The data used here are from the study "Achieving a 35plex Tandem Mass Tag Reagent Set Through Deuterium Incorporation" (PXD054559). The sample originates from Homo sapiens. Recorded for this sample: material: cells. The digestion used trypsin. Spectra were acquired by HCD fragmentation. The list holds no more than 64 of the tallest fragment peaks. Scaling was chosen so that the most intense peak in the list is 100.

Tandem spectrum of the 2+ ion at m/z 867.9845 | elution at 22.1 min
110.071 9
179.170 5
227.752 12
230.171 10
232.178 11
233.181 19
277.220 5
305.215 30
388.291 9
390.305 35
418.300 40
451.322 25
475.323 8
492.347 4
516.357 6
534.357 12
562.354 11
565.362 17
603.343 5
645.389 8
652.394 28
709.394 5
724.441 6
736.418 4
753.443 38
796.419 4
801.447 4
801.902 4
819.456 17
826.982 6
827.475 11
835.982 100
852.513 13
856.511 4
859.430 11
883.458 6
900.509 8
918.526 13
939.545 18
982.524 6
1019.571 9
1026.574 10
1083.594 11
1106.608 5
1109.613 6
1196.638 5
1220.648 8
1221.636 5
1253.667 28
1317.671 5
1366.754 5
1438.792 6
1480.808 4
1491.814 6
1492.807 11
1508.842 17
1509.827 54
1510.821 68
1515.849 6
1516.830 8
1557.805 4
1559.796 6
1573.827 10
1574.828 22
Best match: [TMTpro]-IGSM[Oxidation]SSVTSNK[TMTpro] (near certain, 99%)
Theoretical neutral mass: 1733.9479 Da; Precursor mass error: +3.8 ppm; Bonds covered: 10 of 10; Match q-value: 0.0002; Precursor neutral mass: 1733.954 Da
Ions assigned: 835.98 p-CH4SO++; 418.30 b1; 753.44 y4; 390.31 a1; 305.22 whole tag; 652.39 y3; 1253.67 y10-CH4SO; 451.32 y1; 939.55 y6; 819.46 b6-CH4SO; 565.36 y2; 918.53 b7-CH4SO; 852.51 y5; 534.36 a3; 562.35 b3; 1026.57 y7; 1019.57 b8-CH4SO; 475.32 b2; 645.39 b4-CH4SO; 1220.65 b10-CH4SO; 982.52 b7; 1109.61 y8-CH4SO; 883.46 b6; 1106.61 b9-CH4SO; 709.39 b4; 1317.67 y10; 796.42 b5; 736.42 y4-NH3